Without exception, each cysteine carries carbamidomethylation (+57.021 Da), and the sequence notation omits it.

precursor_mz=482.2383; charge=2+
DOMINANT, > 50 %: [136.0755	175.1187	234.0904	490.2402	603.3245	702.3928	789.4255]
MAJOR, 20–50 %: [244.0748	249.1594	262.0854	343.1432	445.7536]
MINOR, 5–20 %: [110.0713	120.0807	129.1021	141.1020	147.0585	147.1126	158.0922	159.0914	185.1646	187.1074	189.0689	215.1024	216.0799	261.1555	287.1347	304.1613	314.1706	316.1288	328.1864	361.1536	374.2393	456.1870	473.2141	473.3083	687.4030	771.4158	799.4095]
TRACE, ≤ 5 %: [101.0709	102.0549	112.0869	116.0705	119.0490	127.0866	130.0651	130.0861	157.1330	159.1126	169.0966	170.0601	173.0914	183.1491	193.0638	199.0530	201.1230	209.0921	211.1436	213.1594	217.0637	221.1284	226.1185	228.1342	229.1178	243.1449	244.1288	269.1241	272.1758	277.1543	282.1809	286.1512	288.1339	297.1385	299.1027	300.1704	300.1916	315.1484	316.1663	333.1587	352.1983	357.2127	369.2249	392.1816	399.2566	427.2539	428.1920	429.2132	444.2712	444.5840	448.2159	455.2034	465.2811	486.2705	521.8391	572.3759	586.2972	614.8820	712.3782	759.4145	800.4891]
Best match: [+43.0058]-MSVIWER
Assignment confidence: almost certain, 99%
Lower-ranked matches: none
Formula: C42H66N12O12S
Calculated monoisotopic mass: 962.4644 Da
Mass error: -2.4 ppm
Intensity explained: 63%
Protein match: Dihydropyrimidinase-related protein 5 (DPYSL5, Q9BPU6)
Protein's organism: Homo sapiens
Stretches of unproven order: none
Peak identities: 102.0549 -> imm. E | 112.0869 -> imm. R-NH3 | 147.0585 -> a1 | 158.0922 -> y1-NH3 | 159.0914 -> imm. W | 159.1126 -> int(SV-CO) | 169.0966 -> int(SV-H2O) | 175.1187 -> y1 | 185.1646 -> int(VI-CO) | 187.1074 -> int(SV) | 213.1594 -> int(VI) | 234.0904 -> a2 | 244.0748 -> b2-H2O | 262.0854 -> b2 | 272.1758 -> int(IW-CO) | 282.1809 -> int(SVI-H2O) | 286.1512 -> y2-H2O | 287.1347 -> y2-NH3 | 288.1339 -> int(WE-CO) | 300.1704 -> int(IW) | 300.1916 -> int(SVI) | 304.1613 -> y2 | 316.1288 -> int(WE) | 333.1587 -> a3 | 343.1432 -> b3-H2O | 361.1536 -> b3 | 429.2132 -> int(IWE) | 473.2141 -> y3-NH3 | 486.2705 -> int(SVIW) | 490.2402 -> y3 | 586.2972 -> y4-NH3 | 603.3245 -> y4 | 702.3928 -> y5 | 771.4158 -> y6-H2O | 789.4255 -> y6

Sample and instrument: The sample was obtained from Homo sapiens. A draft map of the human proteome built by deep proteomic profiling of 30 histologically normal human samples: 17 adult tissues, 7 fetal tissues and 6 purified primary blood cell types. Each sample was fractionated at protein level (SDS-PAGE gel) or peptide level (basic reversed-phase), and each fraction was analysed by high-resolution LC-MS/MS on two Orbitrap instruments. Experimental condition: clinical group: histologically normal; time: fetal; material: brain; extract: SDS-PAGE gel protein fractionation; method: gel fractionation, LTQ Orbitrap Velos; fraction: 13. Protease: trypsin. How were the ions fragmented? By HCD.